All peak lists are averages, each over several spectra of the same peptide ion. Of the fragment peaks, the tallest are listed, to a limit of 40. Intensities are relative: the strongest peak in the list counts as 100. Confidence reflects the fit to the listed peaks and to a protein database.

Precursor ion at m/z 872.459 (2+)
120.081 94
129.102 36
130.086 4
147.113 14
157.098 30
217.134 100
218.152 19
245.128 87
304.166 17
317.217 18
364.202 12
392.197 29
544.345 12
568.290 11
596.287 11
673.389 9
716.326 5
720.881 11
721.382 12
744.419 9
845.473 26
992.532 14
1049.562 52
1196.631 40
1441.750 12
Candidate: (+43.01)-LFPFFGFTAENIVAK, 0.99
Protein: Transketolase 2 (tktB, P33570) | Position in protein: 643-657 | Order not shown by the fragments: P3-F4, N11-I12
Peaks accounted for: immonium F 120.081 | a1 129.102 | y1-NH3 130.086 | y1 147.113 | b1 157.098 | internal-FP-CO 217.134 | y2 218.152 | internal-FP 245.128 | b2 304.166 | y3 317.217 | y7-NH3 2+ 364.202 | internal-FPF 392.197 | y5 544.345 | internal-PFFGF 596.287 | y6 673.389 | y13 2+ 720.881 | y13 2+ iso1 721.382 | y7 744.419 | y8 845.473 | y9 992.532 | y10 1049.562 | y11 1196.631

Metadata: The origin of the sample is Escherichia coli. Fragmented using HCD.